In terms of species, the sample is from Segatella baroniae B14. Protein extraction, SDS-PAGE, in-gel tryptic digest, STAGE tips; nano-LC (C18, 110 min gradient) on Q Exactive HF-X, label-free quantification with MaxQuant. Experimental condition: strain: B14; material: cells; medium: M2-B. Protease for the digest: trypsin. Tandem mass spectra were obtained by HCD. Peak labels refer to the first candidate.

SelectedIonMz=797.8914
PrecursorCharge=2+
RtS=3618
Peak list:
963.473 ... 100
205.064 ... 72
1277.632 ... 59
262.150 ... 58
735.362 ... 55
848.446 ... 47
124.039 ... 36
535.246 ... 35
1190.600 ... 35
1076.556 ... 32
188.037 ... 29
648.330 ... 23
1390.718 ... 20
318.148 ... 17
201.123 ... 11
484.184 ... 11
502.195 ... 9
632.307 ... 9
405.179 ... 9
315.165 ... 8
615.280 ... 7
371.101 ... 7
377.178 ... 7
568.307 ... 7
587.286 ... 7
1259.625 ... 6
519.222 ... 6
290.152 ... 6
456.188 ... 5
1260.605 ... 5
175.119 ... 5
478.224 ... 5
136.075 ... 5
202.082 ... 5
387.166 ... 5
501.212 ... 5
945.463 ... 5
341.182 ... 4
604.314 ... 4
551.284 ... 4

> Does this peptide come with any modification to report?
Yes, namely oxidation on M2.

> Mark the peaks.
175.12 = y1 +R | 262.15 = y2 +S | 377.18 = y3 +D | 478.22 = y4 +T | 535.25 = y5 +G | 648.33 = y6 +L | 735.36 = y7 +S | 848.45 = y8 +L | 963.47 = y9 +D | 1076.56 = y10 +I | 1190.60 = y11 +N | 1277.63 = y12 +S | 1390.72 = y13 +I | 205.06 = b2 +GM[Oxidation] | 318.15 = b3 +I | 405.18 = b4 +S | 519.22 = b5 +N | 632.31 = b6 +I | 945.46 = y9-H2O | 587.29 = y11-NH3(2+) | 1259.63 = y12-H2O | 1260.61 = y12-NH3 | 341.18 = b4-CH4SO | 387.17 = b4-H2O | 501.21 = b5-H2O | 502.20 = b5-NH3 | 568.31 = b6-CH4SO | 615.28 = b6-NH3 | 290.15 = a3 | 604.31 = a6 | 201.12 = int. IS | 202.08 = int. SN | 315.17 = int. ISN

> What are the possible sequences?
GM[Oxidation]ISNIDLSLGTDSR
Certainty: 99%
Runners-up: -

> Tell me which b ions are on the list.
b2, b3, b4, b5 and b6.